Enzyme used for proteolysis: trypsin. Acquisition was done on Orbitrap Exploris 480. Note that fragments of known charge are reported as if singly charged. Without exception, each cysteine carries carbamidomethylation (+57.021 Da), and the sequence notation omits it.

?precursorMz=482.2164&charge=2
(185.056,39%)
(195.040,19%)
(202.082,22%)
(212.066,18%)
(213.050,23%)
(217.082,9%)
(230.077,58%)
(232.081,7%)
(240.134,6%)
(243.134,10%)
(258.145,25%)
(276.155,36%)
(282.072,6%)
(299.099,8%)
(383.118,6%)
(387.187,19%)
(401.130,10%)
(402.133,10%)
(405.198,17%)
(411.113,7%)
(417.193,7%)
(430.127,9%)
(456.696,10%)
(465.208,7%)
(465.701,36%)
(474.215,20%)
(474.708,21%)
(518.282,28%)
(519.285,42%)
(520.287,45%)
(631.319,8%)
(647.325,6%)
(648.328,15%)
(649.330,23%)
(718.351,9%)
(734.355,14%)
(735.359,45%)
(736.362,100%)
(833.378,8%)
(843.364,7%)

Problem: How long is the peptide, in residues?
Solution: 8 residues in total.

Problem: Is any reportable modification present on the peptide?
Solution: No, none to report.

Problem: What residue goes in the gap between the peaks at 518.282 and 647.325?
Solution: Observed difference: 129.043. Matching residue: glutamate (E). Residue mass: 129.043.

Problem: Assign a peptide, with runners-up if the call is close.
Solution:
#1 DNSELEEK, 0.99

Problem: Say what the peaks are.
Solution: y2 276.16 | y3 405.20 | y4 518.28 | y5 647.33 | y6 734.36 | b2 230.08 | y2-H2O 258.15 | y3-H2O 387.19 | b2-H2O 212.07 | b2-NH3 213.05 | b3-H2O 299.10 | a2 202.08

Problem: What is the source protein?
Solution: DNA repair protein RAD50 (RAD50, Q92878), residues 285 to 292.

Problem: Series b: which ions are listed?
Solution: b2.